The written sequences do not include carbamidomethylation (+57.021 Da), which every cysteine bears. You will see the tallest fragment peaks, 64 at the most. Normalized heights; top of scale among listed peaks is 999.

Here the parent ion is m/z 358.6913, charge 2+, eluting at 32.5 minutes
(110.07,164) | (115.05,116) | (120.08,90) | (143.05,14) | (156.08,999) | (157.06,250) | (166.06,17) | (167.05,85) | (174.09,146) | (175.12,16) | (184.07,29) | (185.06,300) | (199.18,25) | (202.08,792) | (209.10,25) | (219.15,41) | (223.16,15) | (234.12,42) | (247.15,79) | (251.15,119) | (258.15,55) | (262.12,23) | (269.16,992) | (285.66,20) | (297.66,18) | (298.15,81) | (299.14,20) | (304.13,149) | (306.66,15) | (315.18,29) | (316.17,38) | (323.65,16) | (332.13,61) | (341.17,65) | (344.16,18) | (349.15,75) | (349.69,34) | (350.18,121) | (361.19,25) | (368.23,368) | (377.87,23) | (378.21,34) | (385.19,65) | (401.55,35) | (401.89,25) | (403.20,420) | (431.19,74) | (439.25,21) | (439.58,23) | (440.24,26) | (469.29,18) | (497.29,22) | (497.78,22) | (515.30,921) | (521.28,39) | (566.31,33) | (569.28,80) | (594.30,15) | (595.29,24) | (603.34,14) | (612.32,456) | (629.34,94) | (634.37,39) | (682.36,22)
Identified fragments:
| m/z | ion |
|---|---|
| 156.08 | y1 +H |
| 269.16 | y2 +L |
| 368.23 | y3 +V |
| 515.30 | y4 +F |
| 258.15 | y4++ |
| 629.34 | y5 +N |
| 202.08 | b2 +SN |
| 349.15 | b3 +F |
| 251.15 | y2-H2O |
| 497.29 | y4-H2O |
| 612.32 | y5-NH3 |
| 306.66 | y5-NH3++ |
| 184.07 | b2-H2O |
| 185.06 | b2-NH3 |
| 332.13 | b3-NH3 |
| 431.19 | b4-NH3 |
| 174.09 | a2 |
| 349.69 | prec-H2O++ |
| 350.18 | prec-NH3++ |
| 219.15 | internal-FV-CO |
| 234.12 | internal-NF-CO |
| 247.15 | internal-FV |
| 262.12 | internal-NF |
| 361.19 | internal-NFV |
| 110.07 | immonium H |
| 120.08 | immonium F |
Putative peptide: SNFVLH
ID confidence: 98%
Modifications: none; Chemical formula: C33H49N9O9; Explained intensity: 75%; Bond coverage: 5 of 5; Measured neutral mass: 715.368 Da; Order taken from the database: none

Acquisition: The sample was sourced from Homo sapiens. Fragmentation technique: HCD.